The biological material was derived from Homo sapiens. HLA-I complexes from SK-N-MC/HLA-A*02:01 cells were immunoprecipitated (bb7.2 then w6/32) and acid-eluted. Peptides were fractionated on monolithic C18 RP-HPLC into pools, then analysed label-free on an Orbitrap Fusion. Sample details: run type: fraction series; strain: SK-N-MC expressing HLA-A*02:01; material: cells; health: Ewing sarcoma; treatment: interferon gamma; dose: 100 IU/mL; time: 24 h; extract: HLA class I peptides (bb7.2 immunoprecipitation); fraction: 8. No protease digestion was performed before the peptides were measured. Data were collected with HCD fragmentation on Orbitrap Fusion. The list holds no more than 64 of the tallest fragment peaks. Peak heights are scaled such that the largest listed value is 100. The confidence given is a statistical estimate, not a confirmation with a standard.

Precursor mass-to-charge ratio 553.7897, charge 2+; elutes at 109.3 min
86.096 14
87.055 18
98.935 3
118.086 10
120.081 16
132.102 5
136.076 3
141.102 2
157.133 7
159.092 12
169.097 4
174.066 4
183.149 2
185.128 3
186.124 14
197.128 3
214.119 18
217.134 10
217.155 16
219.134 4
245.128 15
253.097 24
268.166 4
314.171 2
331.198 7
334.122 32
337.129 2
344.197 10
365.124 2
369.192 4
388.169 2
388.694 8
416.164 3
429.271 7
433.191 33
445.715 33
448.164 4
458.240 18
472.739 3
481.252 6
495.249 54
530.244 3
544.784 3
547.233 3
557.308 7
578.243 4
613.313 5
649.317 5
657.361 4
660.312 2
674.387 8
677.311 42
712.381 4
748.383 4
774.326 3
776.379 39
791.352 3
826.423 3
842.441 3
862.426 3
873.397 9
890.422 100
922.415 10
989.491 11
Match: WM[Oxidation]VPFVNVV
Confidence in the match: almost certain
Mods: oxidation on M2
Calculated monoisotopic mass: 1105.5630 Da
Mass error: +1.6 ppm
Share of listed intensity explained: 68%
Bonds covered: 7 of 8
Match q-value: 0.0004
Source protein: G1/S-specific cyclin-E2 (CCNE2, O96020)
Position in protein: 327-335
Protein's organism: Homo sapiens
Measured neutral mass: 1105.565 Da
Order not shown by the fragments: W1-M2
Explained peaks: imm. N 87.06; y1 118.09; imm. F 120.08; imm. W 159.09; int(VN-CO) 186.12; int(VP) 197.13; int(VN) 214.12; int(PF-CO) 217.13; y2 217.16; int(PF) 245.13; y3-NH3 314.17; y3 331.20; b2 334.12; int(VPF) 344.20; b3-CH4SO 369.19; b3 433.19; int(PFVN) 458.24; b4 530.24; prec-H2O++ 544.78; int(PFVNV) 557.31; b5-CH4SO 613.31; a5 649.32; y6-NH3 657.36; y6 674.39; b5 677.31; b6-CH4SO 712.38; a6 748.38; b6 776.38; b7-CH4SO 826.42; a7 862.43; b7-NH3 873.40; b7 890.42; b8 989.49